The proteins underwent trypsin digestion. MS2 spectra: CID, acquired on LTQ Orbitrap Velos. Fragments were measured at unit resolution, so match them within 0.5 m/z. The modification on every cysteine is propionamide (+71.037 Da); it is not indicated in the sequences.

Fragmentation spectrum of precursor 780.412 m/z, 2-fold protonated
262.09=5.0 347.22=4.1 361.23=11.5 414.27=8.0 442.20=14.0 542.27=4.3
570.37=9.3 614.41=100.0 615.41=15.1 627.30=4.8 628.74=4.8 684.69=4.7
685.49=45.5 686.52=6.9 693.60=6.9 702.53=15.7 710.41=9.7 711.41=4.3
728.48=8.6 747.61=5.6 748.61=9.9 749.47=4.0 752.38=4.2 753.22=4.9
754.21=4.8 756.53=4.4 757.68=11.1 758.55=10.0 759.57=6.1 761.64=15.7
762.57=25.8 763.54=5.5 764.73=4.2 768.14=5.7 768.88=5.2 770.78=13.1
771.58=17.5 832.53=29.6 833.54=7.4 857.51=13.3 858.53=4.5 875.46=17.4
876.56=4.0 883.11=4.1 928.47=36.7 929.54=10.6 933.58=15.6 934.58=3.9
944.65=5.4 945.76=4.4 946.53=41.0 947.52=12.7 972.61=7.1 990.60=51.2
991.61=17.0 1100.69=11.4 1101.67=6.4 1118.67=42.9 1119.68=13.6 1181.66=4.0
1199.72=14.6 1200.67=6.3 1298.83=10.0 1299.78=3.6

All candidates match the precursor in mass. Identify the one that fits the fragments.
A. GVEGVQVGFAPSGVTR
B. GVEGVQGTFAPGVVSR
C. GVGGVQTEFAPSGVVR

B, that is, GVEGVQGTFAPGVVSR. Matching the b and y ions to the spectrum gives 7 for A, 19 for B and 8 for C.

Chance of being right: 0.99
Peak assignments: 262.09 y2, 361.23 y3, 414.27 a5, 442.20 b5, 542.27 a6, 570.37 b6, 614.41 y6, 615.41 y6 13C, 627.30 b7, 685.49 y7, 686.52 y7 13C, 702.53 y14^2+, 710.41 b8-H2O, 728.48 b8, 771.58 p-H2O^2+, 832.53 y8, 833.54 y8 13C, 857.51 b9-H2O, 875.46 b9, 876.56 b9 13C, 928.47 b10-H2O, 933.58 y9, 934.58 y9 13C, 946.53 b10, 947.52 b10 13C, 972.61 y10-H2O, 990.60 y10, 991.61 y10 13C, 1100.69 b12 or y11-H2O, 1118.67 y11, 1119.68 y11 13C, 1181.66 b13-H2O, 1199.72 b13 or y12-H2O, 1298.83 b14, 1299.78 b14 13C